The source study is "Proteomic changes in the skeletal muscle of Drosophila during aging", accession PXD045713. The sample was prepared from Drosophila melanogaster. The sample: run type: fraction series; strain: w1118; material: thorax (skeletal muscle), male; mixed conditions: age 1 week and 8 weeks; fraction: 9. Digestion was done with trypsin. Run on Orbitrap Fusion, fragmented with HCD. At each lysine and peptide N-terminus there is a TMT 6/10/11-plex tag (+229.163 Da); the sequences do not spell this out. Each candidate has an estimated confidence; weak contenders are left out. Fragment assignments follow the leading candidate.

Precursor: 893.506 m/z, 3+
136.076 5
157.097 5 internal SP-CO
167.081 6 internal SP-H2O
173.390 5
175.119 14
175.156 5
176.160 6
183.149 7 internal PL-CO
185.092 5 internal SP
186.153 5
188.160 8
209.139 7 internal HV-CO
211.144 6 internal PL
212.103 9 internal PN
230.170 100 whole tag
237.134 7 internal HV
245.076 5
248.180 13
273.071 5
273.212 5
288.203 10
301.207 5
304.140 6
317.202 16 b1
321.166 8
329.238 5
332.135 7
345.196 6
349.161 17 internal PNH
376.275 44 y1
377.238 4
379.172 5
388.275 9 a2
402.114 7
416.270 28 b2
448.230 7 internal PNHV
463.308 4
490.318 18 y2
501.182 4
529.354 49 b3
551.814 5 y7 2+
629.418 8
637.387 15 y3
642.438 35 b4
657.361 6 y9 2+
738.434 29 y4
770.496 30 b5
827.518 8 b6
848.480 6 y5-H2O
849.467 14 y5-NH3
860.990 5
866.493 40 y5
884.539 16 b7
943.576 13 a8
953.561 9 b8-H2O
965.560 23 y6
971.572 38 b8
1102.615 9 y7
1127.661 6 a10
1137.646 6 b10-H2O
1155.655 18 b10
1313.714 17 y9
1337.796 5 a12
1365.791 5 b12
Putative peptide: SVLLQGGSPSPLPNHVQTFNK
Certainty: very strong
Modifications: only the fixed ones
Monoisotopic mass: 2677.4957 Da
Explained intensity: 81%
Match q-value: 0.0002
Observed mass: 2677.496 Da